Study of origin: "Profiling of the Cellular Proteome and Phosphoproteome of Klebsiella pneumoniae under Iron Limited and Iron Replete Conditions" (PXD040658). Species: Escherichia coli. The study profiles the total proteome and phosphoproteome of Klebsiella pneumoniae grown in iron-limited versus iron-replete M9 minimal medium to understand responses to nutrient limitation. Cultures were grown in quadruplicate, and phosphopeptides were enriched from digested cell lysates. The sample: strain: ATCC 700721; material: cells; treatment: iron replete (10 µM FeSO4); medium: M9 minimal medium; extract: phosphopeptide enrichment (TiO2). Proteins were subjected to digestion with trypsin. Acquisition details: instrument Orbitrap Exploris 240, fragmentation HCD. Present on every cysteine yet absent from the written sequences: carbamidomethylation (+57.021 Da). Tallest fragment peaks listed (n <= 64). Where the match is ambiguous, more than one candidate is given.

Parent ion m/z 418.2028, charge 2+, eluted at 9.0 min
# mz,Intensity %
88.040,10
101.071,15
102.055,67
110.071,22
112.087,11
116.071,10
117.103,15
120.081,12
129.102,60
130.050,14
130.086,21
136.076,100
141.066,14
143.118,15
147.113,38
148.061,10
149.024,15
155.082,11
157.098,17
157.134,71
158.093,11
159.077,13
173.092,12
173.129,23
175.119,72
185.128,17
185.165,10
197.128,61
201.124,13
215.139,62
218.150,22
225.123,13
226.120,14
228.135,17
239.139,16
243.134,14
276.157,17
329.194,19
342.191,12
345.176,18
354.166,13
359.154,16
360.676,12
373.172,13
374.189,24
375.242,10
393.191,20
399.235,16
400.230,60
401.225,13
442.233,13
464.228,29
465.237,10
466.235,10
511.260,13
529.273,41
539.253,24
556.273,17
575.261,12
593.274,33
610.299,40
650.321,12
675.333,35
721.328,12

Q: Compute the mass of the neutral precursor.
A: (m/z − 1.00728) × 2 = 834.391 Da.

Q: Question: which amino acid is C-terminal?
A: Arginine (R)

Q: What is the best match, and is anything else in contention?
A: ELEAAM(+15.99)R, 99%

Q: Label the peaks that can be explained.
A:
a(1) 102.06
immonium R-NH3 112.09
y(1)-NH3 158.09
y(1) 175.12
a(2) 215.14
b(2)-H2O 225.12
b(2) 243.13
y(3)-CH4SO 329.19
b(3)-H2O 354.17
y(3) 393.19
y(4)-CH4SO 400.23
y(4) 464.23
y(5)-CH4SO 529.27
y(5)-H2O 575.26
y(5) 593.27

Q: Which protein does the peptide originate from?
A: Cysteine desulfurase IscS (iscS, P0A6B9), residues 136 to 142.

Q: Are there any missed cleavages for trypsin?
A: No missed sites.